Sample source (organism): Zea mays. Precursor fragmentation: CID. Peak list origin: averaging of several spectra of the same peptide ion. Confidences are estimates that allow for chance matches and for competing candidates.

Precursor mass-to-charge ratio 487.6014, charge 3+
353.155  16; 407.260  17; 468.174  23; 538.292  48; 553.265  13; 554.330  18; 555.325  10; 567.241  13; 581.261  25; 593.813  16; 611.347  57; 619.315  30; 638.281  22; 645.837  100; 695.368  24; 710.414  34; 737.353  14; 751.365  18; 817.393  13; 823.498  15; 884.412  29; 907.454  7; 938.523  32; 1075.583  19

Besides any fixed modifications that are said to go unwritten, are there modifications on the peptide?
Modifications to report: none.

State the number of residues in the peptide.
Length: 13 residues.

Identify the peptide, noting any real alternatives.
AVSQHDIVGFFLK
P(correct): 0.99

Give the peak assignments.
353.16	int(SQH)
407.26	y3+
468.17	int(SQHD)
538.29	y9++
554.33	y4+
555.33	y4+ M+1
593.81	y10-NH3++
611.35	y5+
638.28	b6+
645.84	y11++
695.37	y12++
710.41	y6+
751.37	b7+
823.50	y7+
907.45	b9+
938.52	y8+
1075.58	y9+

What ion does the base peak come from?
m/z: 645.837 | Ion: y11++ | Description: the last 11 residues (SQHDIVGFFLK), charge 2+